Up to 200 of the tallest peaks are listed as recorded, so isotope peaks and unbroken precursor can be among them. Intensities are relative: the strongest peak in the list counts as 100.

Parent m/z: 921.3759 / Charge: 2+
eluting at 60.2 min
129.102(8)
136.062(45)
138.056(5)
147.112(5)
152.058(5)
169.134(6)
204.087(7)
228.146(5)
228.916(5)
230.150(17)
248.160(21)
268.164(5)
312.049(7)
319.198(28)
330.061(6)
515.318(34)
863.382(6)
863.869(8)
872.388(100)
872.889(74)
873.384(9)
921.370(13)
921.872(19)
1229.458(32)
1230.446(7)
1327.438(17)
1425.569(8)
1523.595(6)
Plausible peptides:
- RAAS(+79.97)DDDEEEEPVATK | highly likely, 90%
Chemical formula: C70H113N20O36P
Calculated monoisotopic mass: 1840.7364 Da
Error: +0.5 ppm
Intensity explained: 78%
Backbone bonds with an ion: 5 of 15
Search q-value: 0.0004
Protein's organism: Caenorhabditis elegans
Observed mass: 1840.737 Da
Annotation: 147.112 y1; 248.160 y2; 319.198 y3; 515.318 y5; 228.146 b2; 1327.438 b11; 129.102 y1-H2O; 230.150 y2-H2O; 1229.458 b11-H3PO4; 1425.569 b13-H3PO4; 872.388 precursor-H3PO4(2+); 921.370 precursor(2+); 268.164 int. PVA; 872.889 precursor-H3PO4(2+) 13C; 873.384 precursor-H3PO4(2+) 13C2; 921.872 precursor(2+) 13C

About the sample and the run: The analysed material came from Caenorhabditis elegans. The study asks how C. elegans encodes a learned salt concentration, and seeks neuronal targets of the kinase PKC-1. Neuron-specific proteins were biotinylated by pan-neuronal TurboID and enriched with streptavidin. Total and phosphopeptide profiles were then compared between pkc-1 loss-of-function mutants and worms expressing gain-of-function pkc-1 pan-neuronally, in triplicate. Sample conditions: material: whole animals, neuronal proteins labelled by TurboID; genotype: pkc-1(nj3) loss of function; pan-neuronal TurboID; time: young adult; extract: streptavidin-enriched proteins, phosphopeptides. Digestion was done with trypsin. Measured on Q Exactive HF (HCD).